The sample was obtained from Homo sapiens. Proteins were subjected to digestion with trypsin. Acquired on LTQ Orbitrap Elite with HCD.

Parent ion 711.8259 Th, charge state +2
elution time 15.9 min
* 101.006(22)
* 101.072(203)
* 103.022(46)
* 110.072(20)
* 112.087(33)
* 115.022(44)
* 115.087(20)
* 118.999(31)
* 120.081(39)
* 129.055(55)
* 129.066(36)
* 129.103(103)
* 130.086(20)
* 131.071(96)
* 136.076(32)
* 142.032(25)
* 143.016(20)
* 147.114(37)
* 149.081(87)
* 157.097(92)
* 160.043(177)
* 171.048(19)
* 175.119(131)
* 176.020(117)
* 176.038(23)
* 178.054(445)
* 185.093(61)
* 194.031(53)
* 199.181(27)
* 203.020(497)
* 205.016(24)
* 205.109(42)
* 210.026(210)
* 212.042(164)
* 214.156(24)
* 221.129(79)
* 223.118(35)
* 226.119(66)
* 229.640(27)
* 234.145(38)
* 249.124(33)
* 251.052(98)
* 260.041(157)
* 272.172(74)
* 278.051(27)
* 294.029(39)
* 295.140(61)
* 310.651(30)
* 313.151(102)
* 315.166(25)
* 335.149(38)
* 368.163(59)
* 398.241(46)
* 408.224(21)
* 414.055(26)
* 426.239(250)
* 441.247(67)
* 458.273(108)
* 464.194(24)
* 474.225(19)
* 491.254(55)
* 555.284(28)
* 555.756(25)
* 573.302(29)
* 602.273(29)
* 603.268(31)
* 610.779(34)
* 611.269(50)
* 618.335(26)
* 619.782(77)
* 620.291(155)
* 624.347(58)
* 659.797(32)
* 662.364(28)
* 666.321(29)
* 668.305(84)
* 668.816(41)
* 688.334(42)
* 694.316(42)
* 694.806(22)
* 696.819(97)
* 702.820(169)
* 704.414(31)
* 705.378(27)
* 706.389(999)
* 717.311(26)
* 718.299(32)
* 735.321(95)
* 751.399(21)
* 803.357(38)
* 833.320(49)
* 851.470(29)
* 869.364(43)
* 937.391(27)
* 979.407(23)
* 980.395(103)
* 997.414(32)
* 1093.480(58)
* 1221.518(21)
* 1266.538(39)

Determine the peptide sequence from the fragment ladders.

The 2+ precursor ion, m/z 711.8259, has neutral mass 1421.637 Da.

y series, C-terminal end first, starting from the mass of water plus a proton (19.018):
y1 175.119: +156.101 = R
y2 335.149: +160.030 = C(+57.02)
y3 491.254: +156.105 = R
y4 620.291: +129.037 = E
y5 735.321: +115.030 = D
y7 997.414: +262.093 = a gap (could be D + F, or M + M, in either order)
Last y ion to MH+: 425.23 = residues not identified by this step

b fragments, read from the N-terminus, starting with one proton (1.007):
b2 185.093: +184.086 = a gap (could be P + S, in either order)
b3 313.151: +128.058 = Q
b4 426.239: +113.088 = L/I
b5 573.302: +147.063 = F
b6 688.334: +115.032 = D
b7 803.357: +115.023 = D

From these steps alone: [gap 184.086]QLFDDERC[Carbamidomethyl]R. L is written for L/I.

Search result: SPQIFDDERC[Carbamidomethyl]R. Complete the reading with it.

Gap 184.086 -> SP (184.085)
Calculated mass 1421.636 Da; observed 1421.637 Da.

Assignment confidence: near certain, 99%
Peak annotations:
101.07,immonium Q
112.09,immonium R-NH3
120.08,immonium F
157.10,a_2
175.12,y_1
185.09,b_2
295.14,b_3-H2O
313.15,b_3
335.15,y_2
368.16,y_5^2
398.24,a_4
408.22,b_4-H2O
426.24,b_4
474.23,y_3-NH3
491.25,y_3
555.76,y_8^2
573.30,b_5
603.27,y_4-NH3
610.78,y_9-H2O^2
611.27,y_9-NH3^2
619.78,y_9^2
620.29,y_4
659.80,y_10-NH3^2
668.31,y_10^2
688.33,b_6
702.82,prec-H2O^2
717.31,y_5-H2O
718.30,y_5-NH3
735.32,y_5
803.36,b_7
833.32,y_6-NH3
979.41,y_7-H2O
980.40,y_7-NH3
997.41,y_7
1093.48,y_8-NH3
1221.52,y_9-NH3